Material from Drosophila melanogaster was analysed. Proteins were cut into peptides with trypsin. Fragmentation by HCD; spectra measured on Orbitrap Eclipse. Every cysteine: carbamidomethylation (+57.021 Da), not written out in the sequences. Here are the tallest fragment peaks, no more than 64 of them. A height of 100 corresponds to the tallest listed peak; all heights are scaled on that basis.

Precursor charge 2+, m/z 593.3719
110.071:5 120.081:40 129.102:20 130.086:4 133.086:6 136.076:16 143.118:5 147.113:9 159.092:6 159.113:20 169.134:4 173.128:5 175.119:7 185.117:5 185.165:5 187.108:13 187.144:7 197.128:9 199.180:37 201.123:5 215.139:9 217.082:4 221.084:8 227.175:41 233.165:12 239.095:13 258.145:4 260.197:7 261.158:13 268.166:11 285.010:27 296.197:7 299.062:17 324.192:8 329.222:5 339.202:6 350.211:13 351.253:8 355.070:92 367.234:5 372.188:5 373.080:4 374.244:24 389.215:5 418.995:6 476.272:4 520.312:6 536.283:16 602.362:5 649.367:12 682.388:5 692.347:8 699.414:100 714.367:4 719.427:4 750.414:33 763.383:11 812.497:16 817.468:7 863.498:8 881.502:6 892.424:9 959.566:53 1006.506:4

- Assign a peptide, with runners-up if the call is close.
  LIFLPSILNR
Conf.: 99%

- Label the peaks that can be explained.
  175.119 (y1) | 602.362 (y5) | 699.414 (y6) | 350.211 (y6^2+) | 812.497 (y7) | 959.566 (y8) | 227.175 (b2) | 374.244 (b3) | 682.388 (y6-NH3) | 199.180 (a2) | 120.081 (immonium F)
Looks chimeric with: SVAPVAVFIEASETDLK [z=3] - 147.113 (y1) | 187.108 (b2) | 258.145 (b3) | 260.197 (y2) | 476.272 (y4) | 692.347 (y6) | 763.383 (y7) | 892.424 (y8)